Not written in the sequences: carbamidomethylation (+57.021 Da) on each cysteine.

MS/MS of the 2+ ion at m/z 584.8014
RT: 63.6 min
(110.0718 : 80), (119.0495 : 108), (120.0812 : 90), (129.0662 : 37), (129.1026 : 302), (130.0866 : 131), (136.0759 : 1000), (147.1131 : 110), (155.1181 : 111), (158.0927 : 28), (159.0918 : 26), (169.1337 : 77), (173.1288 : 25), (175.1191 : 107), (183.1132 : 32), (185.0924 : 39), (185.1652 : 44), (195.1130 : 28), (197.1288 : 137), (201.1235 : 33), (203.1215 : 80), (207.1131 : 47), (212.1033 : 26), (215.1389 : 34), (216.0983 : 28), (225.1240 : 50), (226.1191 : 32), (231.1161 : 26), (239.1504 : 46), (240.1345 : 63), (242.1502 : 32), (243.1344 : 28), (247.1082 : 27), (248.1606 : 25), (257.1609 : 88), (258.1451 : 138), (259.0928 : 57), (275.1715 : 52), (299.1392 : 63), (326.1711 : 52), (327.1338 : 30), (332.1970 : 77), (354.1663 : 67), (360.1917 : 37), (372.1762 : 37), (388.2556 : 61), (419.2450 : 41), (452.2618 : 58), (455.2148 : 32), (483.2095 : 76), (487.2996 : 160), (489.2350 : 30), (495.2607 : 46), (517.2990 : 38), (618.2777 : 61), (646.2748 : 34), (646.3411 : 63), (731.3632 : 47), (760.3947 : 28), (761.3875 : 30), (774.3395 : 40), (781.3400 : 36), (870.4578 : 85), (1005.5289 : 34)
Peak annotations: y1 +K at 147.11 | y2 +Q at 275.17 | y3 +I at 388.26 | y4 +E at 517.30 | y5 +E at 646.34 | y8 +YT(-h2o)L at 1005.53 | b2 +YY at 327.13 | b6 at 781.34 | y1-18 at 129.10 | y1-17 at 130.09 | y2-18 at 257.16 | y2-17 at 258.15 | a2 at 299.14 | internal-T(-h2o)LE at 326.17 | internal-LEE-18 at 354.17 | internal-YT(-h2o)L at 360.19 | internal-LEE at 372.18 | internal-T(-h2o)LEE at 455.21 | internal-YT(-h2o)LE at 489.24 | immonium Y at 136.08
Top candidate: YYT(-h2o)LEEIQK, probability 0.85
Elemental formula: C55H81N11O17 | Explained intensity: 50% | From protein: Cytochrome b5 (Cyb5a, P56395) | Position in protein: 11-19 | Organism: Mus musculus | Measured neutral mass: 1167.588 Da | Stretches of unproven order: T3-L4

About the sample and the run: Taxonomy: Mus musculus. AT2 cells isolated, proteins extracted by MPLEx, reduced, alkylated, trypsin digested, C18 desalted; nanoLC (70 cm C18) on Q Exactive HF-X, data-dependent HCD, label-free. Conditions of this sample: strain: C57BL/6J; material: isolated lung alveolar type 2 cells; genotype: Sftpc I73T knock-in (I73T/CreERT). The peptides result from digestion with trypsin. These are HCD spectra.